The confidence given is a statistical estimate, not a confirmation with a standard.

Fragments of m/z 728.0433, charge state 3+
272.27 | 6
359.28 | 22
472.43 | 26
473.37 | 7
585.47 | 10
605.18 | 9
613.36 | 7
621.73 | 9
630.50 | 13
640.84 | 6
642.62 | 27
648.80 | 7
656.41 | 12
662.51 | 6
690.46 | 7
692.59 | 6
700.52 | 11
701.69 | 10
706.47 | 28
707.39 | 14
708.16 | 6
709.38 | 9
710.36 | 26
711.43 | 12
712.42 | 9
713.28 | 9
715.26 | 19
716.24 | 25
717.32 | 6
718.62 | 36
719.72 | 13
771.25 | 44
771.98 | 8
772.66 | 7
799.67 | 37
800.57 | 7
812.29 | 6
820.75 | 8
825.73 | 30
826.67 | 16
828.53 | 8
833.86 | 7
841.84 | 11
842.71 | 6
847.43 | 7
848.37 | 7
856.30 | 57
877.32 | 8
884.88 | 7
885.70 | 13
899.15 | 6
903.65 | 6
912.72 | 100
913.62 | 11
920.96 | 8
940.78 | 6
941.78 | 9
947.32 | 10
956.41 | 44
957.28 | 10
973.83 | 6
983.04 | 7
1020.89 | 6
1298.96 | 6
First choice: AAEAAEIFVHDSGLEGILSPR [99%]
Modifications: none | Formula: C96H152N26O32 | Calculated monoisotopic mass: 2181.1066 Da | Error: +0.7 ppm | Share of listed intensity explained: 50% | Cleavages seen: 10 of 20 | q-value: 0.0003 | Observed mass: 2181.108 Da
Ions assigned:
ion	m/z
y3	359.28
y4	472.43
y4 iso1	473.37
y5	585.47
b12++	621.73
y6	642.62
b7	656.41
y13++	690.46
b14++	706.47
b15++ or y7	771.25
b16++	799.67
y15++	820.75
b17++	856.30
b18-H2O++	903.65
b18++	912.72
y9	941.78
b19-H2O++ or y18-H2O++	947.32
y18++ or b19++	956.41
y19++	1020.89

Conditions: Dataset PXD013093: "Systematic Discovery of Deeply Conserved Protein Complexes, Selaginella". The sample comes from Selaginella moellendorffii. The sample: run type: fraction series; material: green tissue; extract: native protein extract, size exclusion chromatography; fraction: SEC fraction 30. Protease for the digest: trypsin. Data were collected on Orbitrap Fusion Lumos. Expect fragment mass errors of up to 0.5 m/z.